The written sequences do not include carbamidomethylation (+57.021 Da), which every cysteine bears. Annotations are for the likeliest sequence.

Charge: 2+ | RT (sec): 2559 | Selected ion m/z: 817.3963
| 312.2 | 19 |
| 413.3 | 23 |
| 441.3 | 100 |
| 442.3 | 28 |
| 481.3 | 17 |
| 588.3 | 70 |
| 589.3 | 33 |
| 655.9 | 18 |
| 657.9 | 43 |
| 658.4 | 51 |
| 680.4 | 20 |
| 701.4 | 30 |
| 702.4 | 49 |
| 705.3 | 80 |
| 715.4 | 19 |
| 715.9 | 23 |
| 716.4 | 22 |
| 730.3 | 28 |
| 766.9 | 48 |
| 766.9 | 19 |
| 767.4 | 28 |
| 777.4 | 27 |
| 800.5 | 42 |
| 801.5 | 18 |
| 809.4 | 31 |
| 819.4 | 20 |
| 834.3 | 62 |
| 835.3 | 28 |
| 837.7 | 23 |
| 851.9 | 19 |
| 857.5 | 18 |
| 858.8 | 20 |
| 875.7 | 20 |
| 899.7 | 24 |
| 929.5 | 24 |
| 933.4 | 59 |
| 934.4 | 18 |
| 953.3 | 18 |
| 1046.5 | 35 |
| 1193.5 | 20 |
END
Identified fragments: 705.3 (y5); 834.3 (y6); 933.4 (y7); 1046.5 (y8); 1193.5 (y9); 766.9 (y12 2+); 312.2 (b3); 441.3 (b4); 588.3 (b5); 701.4 (b6); 800.5 (b7); 929.5 (b8); 657.9 (b11 2+); 715.4 (b12 2+); 413.3 (a4); 442.3 (b4 isotope); 589.3 (b5 isotope); 801.5 (b7 isotope); 835.3 (y6 isotope); 934.4 (y7 isotope)
ID: TPLEFLVETFHDW
Probability correct: 99%
Mods: none
Monoisotopic mass: 1632.7824 Da
Precursor error: -2.7 ppm
Bonds covered: 9 of 12
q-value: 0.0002
From protein: Dihydropteridine reductase (QDPR, P09417)
Residues: 203-215
Organism: Homo sapiens
Neutral mass: 1632.778 Da

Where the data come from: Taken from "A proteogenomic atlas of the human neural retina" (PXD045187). Sample from Homo sapiens. Retina homogenised, reduced/alkylated, in-solution digestion with trypsin, chymotrypsin or LysC+AspN; Evosep One C18 (30 samples/day), timsTOF Pro 2, positive mode dda-PASEF. Digestion: chymotrypsin. Mass spectrometer: timsTOF Pro 2. Fragment tolerance: 0.5 m/z.